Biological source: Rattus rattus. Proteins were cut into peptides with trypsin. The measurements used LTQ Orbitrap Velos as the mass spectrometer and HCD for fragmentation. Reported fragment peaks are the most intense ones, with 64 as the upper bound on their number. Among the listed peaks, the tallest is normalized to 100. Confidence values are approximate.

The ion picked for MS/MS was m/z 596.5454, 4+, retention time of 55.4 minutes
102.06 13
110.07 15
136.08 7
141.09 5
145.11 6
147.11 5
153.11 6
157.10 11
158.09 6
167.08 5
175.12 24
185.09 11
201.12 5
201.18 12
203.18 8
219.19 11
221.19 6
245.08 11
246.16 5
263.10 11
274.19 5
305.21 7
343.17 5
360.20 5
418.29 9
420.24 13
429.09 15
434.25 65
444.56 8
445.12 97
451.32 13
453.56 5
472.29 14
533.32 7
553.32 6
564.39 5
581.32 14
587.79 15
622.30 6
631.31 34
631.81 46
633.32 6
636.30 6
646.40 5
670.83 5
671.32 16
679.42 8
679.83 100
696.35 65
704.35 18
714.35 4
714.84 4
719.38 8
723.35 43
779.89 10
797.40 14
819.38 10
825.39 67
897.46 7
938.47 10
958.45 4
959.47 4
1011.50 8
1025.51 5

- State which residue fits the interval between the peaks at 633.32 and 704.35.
  They sit 71.03 apart, and that matches alanine (A) (residue mass 71.04).

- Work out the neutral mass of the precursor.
  In daltons, 2382.152, from (m/z − 1.00728) × 4.

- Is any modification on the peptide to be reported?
  Yes, it is modified: an iTRAQ 8-plex tag on the N-terminus and carbamidomethylation on C14.

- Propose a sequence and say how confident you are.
  (itraq8)-EFDELSPSAQRDAC(cam)LNAR
Conf.: 99%

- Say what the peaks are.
  175.12 y1 +R, 246.16 y2 +A, 360.20 y3 +N, 633.32 y5 +C(cam)L, 704.35 y6 +A, 819.38 y7 +D, 587.79 y10(2+) +AQR, 631.31 y11(2+) +S, 679.83 y12(2+) +P, 453.56 y12(3+), 723.35 y13(2+) +S, 779.89 y14(2+) +L, 434.25 b1 +(itraq8)-E, 581.32 b2 +F, 696.35 b3 +D, 825.39 b4 +E, 938.47 b5 +L, 1025.51 b6 +S, 158.09 y1-17, 343.17 y3-17, 958.45 y8-17, 622.30 y11-18(2+), 670.83 y12-18(2+), 671.32 y12-17(2+), 714.35 y13-18(2+), 714.84 y13-17(2+), 553.32 a2, 797.40 a4, 157.10 int SP-28, 167.08 int SP-18, 185.09 int SP, 201.12 int LS, 245.08 int DE, 263.10 int FD, 102.06 immonium E, 305.21 intact tag, 631.81 y11(2+) M+1, 959.47 y8-17 M+1

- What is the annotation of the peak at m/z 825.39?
  The annotation at m/z 825.39 is b4, which stands for the first 4 residues (EFDE), charge 1+.

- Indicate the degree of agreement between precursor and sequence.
  Referenced to the computed m/z of 596.5458, the error is -0.7 ppm.

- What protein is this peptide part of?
  Sarcoplasmic/endoplasmic reticulum calcium ATPase 2 (Atp2a2, P11507, Rattus norvegicus), residues 656 to 673; number of other genes with the same peptide: 2.